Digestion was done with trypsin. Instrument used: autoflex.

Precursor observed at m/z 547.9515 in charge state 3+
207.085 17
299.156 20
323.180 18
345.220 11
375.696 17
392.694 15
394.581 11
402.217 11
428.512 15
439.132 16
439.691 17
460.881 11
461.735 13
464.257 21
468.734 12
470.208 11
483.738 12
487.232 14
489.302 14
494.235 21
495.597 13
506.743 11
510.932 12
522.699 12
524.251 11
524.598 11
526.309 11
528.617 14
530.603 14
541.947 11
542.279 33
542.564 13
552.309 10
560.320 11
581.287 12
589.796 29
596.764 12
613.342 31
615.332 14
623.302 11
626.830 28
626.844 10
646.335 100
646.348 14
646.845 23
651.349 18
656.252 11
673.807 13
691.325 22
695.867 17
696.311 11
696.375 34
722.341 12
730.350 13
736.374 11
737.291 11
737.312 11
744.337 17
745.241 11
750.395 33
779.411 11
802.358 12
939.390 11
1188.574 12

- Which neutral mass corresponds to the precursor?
  It is 1640.833 Da, since (m/z − 1.00728) × 3 gives that value.

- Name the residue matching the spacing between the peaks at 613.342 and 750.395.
  The difference is 137.053, which corresponds to histidine (H), residue mass 137.059.

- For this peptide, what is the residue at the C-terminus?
  That is arginine (R).

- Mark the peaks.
  526.309 y4
613.342 y5
750.395 y6
468.734 y8++
589.796 y10++
646.348 y11++
695.867 y12++
464.257 b4
402.217 y7-H2O++
524.251 y9-H2O++
581.287 y10-NH3++
560.320 b5-NH3
506.743 b9-NH3++
323.180 a3
541.947 precursor-H2O+++
542.279 precursor-NH3+++
646.845 y11++ iso1

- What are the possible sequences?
  #1 NHVLLEDAHSHTLR: 99%

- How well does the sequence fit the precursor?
  -3.4 ppm, based on a calculated m/z of 547.9534.

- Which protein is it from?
  Sialoadhesin (SIGLEC1, Q9BZZ2), residues 363 to 376.